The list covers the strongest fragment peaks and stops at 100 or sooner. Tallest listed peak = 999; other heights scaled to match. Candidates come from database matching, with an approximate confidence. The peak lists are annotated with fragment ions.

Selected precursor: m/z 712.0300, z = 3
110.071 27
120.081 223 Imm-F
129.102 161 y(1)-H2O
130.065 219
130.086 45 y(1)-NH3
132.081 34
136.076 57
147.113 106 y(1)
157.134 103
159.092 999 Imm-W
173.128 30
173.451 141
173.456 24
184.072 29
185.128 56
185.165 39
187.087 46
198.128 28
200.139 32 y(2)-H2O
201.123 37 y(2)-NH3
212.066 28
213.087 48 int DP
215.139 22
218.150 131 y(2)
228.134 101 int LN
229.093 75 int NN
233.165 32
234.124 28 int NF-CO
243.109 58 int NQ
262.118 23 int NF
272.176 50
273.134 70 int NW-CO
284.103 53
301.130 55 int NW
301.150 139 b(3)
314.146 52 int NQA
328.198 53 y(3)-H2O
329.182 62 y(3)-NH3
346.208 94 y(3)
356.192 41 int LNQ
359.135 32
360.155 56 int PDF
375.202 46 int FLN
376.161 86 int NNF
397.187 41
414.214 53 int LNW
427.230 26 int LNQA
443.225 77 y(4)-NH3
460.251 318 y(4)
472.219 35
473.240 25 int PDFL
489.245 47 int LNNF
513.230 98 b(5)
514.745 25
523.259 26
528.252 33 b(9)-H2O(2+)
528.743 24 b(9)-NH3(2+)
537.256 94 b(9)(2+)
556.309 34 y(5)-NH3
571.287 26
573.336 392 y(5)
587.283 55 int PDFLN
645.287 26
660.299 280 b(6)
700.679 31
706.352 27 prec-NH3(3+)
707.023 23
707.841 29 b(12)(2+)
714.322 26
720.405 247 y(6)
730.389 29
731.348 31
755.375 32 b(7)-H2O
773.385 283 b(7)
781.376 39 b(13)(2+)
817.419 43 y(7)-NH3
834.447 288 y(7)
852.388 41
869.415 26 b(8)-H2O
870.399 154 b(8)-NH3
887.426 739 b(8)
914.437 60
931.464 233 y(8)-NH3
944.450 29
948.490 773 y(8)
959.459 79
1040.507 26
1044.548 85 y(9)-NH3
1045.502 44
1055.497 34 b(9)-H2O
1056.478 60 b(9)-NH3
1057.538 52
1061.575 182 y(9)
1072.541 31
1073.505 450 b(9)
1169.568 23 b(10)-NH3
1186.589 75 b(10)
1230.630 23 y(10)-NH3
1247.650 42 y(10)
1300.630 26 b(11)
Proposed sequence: KGDPDFLNWLNNFLNQAK (secure)
PTMs: none
Elemental formula: C98H144N26O28
Precursor mass error: +1.8 ppm
Share of listed intensity explained: 83%
Bond coverage: 14 of 17
Protein: Glutamine-binding periplasmic protein (SMUL_0182, A0AA86AJM3)
Stretches of unproven order: K1-D3, P4-D5

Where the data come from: Organisms in this study: Sulfurospirillum multivorans and Sulfurospirillum cavolei NBRC 109482. Cells lysed by bead mill; crude extract run briefly into SDS gel, band excised, reduced, alkylated, trypsin digested, ZipTip desalted; nano-LC C18 90 min gradient, Orbitrap Fusion DDA with HCD. The sample: material: cells; extract: crude extract, short SDS gel cleanup. Protease used: trypsin. How were the spectra acquired? On Orbitrap Fusion, using HCD.